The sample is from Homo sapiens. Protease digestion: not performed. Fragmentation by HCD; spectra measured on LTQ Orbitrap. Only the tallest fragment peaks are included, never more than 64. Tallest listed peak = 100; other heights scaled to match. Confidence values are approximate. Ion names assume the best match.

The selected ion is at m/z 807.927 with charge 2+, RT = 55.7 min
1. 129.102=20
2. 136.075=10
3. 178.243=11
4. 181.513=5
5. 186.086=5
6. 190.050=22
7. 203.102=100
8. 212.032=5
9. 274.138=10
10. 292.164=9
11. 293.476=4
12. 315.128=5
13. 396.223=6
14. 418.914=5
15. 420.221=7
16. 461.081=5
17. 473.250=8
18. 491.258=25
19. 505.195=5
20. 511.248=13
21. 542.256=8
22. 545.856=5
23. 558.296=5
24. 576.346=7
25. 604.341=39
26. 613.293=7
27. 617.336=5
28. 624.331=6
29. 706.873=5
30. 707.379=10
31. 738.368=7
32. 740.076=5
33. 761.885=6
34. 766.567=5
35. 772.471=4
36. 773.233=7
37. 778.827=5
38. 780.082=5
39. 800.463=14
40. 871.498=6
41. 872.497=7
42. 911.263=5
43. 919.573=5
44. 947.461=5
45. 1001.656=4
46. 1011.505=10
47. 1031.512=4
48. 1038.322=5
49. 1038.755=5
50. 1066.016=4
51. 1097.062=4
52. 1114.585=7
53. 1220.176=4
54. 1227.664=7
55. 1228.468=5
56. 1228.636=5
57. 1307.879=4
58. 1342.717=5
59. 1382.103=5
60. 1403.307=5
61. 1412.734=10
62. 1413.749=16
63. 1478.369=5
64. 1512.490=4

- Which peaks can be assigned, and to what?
  203.102 → y2
274.138 → y3
1011.505 → y10
420.221 → b4
491.258 → b5
604.341 → b6
800.463 → b8
871.498 → b9
1114.585 → b11
1227.664 → b12
1412.734 → b14
706.873 → b14(2+)
473.250 → b5-18
576.346 → a6
772.471 → a8
186.086 → internal-NA
292.164 → internal-YK
315.128 → internal-AQD
396.223 → internal-PVAQ
511.248 → internal-PVAQD
624.331 → internal-PVAQDL
136.075 → immonium Y
1413.749 → b14 M+1

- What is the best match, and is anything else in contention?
  GAYKAIPVAQDLNAPS
Chance of being right: 99%

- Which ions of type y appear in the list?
  y2, y3 and y10.

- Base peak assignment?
  m/z 203.102 is due to y2, that is, the last 2 residues (PS), charge 1+.

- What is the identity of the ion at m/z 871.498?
  At m/z 871.498 the ion is b9, which denotes the first 9 residues (GAYKAIPVA), charge 1+.

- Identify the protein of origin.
  Osteopontin (SPP1, P10451), residues 200 to 215.